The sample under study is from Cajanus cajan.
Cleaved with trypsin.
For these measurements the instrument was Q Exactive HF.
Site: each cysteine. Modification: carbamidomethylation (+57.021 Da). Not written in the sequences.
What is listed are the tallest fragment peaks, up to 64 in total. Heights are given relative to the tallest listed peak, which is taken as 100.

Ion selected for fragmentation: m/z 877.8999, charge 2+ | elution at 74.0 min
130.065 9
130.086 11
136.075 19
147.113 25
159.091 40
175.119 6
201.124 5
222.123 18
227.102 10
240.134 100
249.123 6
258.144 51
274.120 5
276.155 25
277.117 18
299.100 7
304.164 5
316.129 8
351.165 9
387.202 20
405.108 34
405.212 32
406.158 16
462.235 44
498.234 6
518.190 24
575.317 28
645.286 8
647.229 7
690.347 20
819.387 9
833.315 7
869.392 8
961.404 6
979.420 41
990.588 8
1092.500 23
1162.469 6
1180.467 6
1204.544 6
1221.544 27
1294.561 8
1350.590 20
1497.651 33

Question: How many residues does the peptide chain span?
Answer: Number of residues: 13.

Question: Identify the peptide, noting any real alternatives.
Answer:
- EKFEELCEDIWEK - 99%

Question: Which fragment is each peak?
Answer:
  240.134 b2-H2O+
  258.144 b2+
  462.235 y3+
  979.420 y7+
  159.091 imm(W)
  405.108 internal CED
  1497.651 y11+
  405.212 b3+
  575.317 y4+
  1221.544 y9+
  276.155 y2+
  147.113 y1+
  518.190 internal LCED
  1092.500 y8+
  1350.590 y10+
  387.202 b3-H2O+
  690.347 y5+
  277.117 internal FE
  406.158 internal FEE
  130.086 y1-NH3+
  819.387 y6+
  869.392 p-NH3++
  316.129 internal WE
  645.286 b5-H2O+
  961.404 y7-H2O+
  1162.469 b9-H2O+
  249.123 internal FE-CO
  274.120 internal LC

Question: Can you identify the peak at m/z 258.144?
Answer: m/z 258.144 is identified as b2+, representing the first 2 residues (EK), charge 1+.

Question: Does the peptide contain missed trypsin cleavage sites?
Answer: Yes, 1; the enzyme did not cut after K2.